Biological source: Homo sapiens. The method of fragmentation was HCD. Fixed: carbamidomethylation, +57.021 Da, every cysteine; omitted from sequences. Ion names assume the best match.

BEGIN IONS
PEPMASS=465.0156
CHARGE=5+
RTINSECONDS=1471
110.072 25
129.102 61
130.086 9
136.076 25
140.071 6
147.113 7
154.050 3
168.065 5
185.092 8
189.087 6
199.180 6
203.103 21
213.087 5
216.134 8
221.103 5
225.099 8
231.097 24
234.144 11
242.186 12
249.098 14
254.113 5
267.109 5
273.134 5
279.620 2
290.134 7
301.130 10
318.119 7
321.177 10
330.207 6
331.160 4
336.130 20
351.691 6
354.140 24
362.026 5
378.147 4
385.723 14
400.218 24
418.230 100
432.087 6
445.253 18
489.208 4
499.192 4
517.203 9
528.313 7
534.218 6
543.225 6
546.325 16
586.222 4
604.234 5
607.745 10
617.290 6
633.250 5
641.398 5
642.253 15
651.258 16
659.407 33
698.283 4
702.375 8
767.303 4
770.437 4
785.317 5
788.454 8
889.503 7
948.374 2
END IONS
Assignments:
110.07  imm H
129.10  y1-H2O
130.09  y1-NH3
136.08  imm Y
147.11  y1
185.09  int PS
189.09  a2
203.10  int TE-CO
213.09  int TE-H2O
216.13  y2-H2O
225.10  int SH
231.10  int TE
234.14  y2
242.19  int LK
249.10  int EH-H2O
267.11  int EH
273.13  int HY-CO
301.13  int HY
321.18  y3
330.21  y6 2+
336.13  b3-H2O
354.14  b3
385.72  y7-H2O 2+
400.22  y4-H2O
418.23  y4
445.25  y8 2+
489.21  a4
499.19  b4-H2O
517.20  b4
528.31  y5-H2O
546.33  y5
586.22  b5-H2O
604.23  b5
607.75  b11 2+
641.40  y6-H2O
642.25  b12-H2O 2+
651.26  b12 2+
659.41  y6
767.30  b14 2+
770.44  y7-H2O
788.45  y7
889.50  y8
Interpretation: SEHYSSQSHGNSMTELKPSSK
Match probability: 0.99
Calculated mass: 2320.0390 Da
Mass error: +1.1 ppm
Intensity explained: 85%
Source protein: AF4/FMR2 family member 4 (AFF4, Q9UHB7)
Protein's organism: Homo sapiens
Precursor neutral mass: 2320.042 Da
Order not fixed by the main ion series: S1-H3, S6-N11